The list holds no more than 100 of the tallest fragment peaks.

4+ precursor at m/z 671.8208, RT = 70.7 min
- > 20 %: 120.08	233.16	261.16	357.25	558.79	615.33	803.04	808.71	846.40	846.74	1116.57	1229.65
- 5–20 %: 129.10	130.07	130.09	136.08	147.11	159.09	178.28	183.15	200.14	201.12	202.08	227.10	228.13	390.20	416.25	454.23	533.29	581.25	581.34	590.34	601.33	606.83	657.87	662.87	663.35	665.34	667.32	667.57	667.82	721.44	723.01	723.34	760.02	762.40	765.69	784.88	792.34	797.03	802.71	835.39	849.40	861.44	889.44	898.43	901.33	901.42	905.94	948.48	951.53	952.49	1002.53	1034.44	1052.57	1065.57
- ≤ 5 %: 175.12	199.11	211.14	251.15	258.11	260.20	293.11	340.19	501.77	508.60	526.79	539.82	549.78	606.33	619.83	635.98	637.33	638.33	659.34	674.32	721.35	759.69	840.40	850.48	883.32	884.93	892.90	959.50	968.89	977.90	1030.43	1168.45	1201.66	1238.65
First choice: FLEQFDHEDPSTWTTEHNIPLK
Certainty: confident
Chemical formula: C122H174N30O39
Theoretical neutral mass: 2683.2554 Da
Precursor error: -0.5 ppm
Cleavages seen: 14 of 21
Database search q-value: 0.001
From protein: 4-hydroxy-3-methylbut-2-enyl diphosphate reductase (ispH, P54473)
Location: 283-304
Species: Bacillus subtilis
Order taken from the database: D6-D9, P10-T12, H17-I19
Fragment assignments:
120.08	F immonium
129.10	y1-H2O
130.09	y1-NH3
147.11	y1
159.09	W immonium
183.15	internal IP-CO
200.14	internal NI-CO
211.14	internal IP
228.13	internal NI
233.16	a2
258.11	internal EQ
260.20	y2
261.16	b2
357.25	y3
390.20	b3
508.60	y13³⁺
526.79	y9²⁺
581.25	b9²⁺
619.83	y10²⁺
637.33	a5
665.34	b5
667.32	parent-H2O⁴⁺
667.57	parent-NH3⁴⁺
667.82	parent-NH3⁴⁺ M+1
721.44	y6
723.01	y18³⁺
723.34	y18³⁺ M+1
762.40	y13²⁺
765.69	y19³⁺
808.71	y20³⁺
846.40	y21³⁺
846.74	y21³⁺ M+1
850.48	y7
951.53	y8
1052.57	y9
1238.65	y10

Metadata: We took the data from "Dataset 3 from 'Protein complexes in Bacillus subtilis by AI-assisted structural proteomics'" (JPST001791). Taxonomy: Bacillus subtilis subsp. subtilis str. 168. Sample details: strain: 168; material: cells, soluble proteome; treatment: in-cell crosslinking with DSSO; extract: crosslinked peptides enriched by cation exchange and size exclusion chromatography. The proteins were cleaved with trypsin. Tandem mass spectra were obtained on Orbitrap Fusion Lumos.